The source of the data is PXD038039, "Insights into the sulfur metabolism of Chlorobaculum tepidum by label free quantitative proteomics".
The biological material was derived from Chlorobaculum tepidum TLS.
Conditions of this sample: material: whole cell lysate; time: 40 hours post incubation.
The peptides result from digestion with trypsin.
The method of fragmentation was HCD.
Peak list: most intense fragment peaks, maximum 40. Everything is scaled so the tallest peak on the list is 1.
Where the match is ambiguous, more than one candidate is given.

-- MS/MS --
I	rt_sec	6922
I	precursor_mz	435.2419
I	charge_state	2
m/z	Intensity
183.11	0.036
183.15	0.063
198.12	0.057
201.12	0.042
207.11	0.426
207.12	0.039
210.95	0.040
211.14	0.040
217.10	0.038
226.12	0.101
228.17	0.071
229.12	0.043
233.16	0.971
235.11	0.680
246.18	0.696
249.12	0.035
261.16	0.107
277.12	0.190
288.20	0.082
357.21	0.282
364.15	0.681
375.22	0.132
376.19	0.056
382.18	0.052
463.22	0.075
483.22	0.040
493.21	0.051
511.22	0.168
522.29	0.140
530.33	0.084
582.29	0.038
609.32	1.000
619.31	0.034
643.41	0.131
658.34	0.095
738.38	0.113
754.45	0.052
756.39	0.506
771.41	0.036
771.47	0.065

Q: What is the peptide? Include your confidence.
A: LFSFEVK [0.99]

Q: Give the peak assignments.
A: 201.12 -> int. EV-CO; 207.11 -> int. FS-CO; 217.10 -> int. FS-H2O; 228.17 -> y2-H2O; 229.12 -> int. EV; 233.16 -> a2; 235.11 -> int. FS; 246.18 -> y2; 249.12 -> int. FE-CO; 261.16 -> b2; 277.12 -> int. FE; 357.21 -> y3-H2O; 364.15 -> int. SFE; 375.22 -> y3; 376.19 -> int. FEV; 382.18 -> int. FSF; 463.22 -> int. SFEV; 511.22 -> int. FSFE; 522.29 -> y4; 609.32 -> y5; 738.38 -> y6-H2O; 756.39 -> y6